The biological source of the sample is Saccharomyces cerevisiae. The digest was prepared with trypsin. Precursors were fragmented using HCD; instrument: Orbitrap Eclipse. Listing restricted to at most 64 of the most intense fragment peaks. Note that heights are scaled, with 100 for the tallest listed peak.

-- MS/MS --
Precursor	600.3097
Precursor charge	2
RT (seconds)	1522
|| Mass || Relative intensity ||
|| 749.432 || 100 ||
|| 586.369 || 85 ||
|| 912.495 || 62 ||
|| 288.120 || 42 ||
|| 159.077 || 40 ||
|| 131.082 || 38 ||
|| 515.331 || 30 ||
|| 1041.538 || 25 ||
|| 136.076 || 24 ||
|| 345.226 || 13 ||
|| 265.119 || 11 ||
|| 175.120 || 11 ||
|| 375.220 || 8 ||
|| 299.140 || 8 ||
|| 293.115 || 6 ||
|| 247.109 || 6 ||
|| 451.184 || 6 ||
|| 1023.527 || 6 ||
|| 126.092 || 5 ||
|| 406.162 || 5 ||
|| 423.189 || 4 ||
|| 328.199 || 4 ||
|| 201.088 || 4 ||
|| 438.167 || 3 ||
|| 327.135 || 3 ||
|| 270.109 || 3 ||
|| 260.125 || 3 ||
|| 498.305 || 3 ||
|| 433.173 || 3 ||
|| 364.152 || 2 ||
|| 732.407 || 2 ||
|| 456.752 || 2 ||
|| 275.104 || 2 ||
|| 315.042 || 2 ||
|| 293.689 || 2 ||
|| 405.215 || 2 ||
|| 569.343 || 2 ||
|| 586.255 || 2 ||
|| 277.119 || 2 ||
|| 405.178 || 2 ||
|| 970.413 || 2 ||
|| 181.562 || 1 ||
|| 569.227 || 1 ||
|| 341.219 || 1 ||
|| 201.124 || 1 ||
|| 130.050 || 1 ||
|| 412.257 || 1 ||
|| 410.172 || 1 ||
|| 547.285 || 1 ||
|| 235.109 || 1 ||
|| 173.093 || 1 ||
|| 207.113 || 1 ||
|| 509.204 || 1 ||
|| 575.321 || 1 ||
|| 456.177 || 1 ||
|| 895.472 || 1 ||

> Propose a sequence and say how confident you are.
SAEYYAK(ac)K(ac)R
Confidence in the match: 0.90
Not ruled out: none found

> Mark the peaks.
175.120 y1 +R | 345.226 y2 +K(ac) | 515.331 y3 +K(ac) | 586.369 y4 +A | 293.689 y4^2 | 749.432 y5 +Y | 375.220 y5^2 | 912.495 y6 +Y | 456.752 y6^2 | 1041.538 y7 +E | 159.077 b2 +SA | 288.120 b3 +E | 451.184 b4 +Y | 328.199 y2-17 | 498.305 y3-17 | 569.343 y4-17 | 732.407 y5-17 | 895.472 y6-17 | 1023.527 y7-18 | 270.109 b3-18 | 433.173 b4-18 | 131.082 a2 | 260.125 a3 | 423.189 a4 | 173.093 int(AE-28) | 201.088 int(AE) | 207.113 int(YA-28) | 235.109 int(YA) | 265.119 int(EY-28) | 275.104 int(EY-18) | 293.115 int(EY) | 299.140 int(YY-28) | 327.135 int(YY) | 341.219 int(K(ac)K(ac)) | 364.152 int(AEY) | 405.215 int(YAK(ac)) | 412.257 int(AK(ac)K(ac)) | 438.167 int(EYY-18) | 456.177 int(EYY) | 575.321 int(YAK(ac)K(ac)) | 126.092 imm K(ac)-17 | 136.076 imm Y

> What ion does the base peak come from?
Identity of m/z 749.432: y5 - the last 5 residues (YAKKR), charge 1+.

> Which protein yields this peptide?
Large ribosomal subunit protein uL13A (RPL16A, P26784), residues 164 to 172; it is shared, with other genes numbering 1.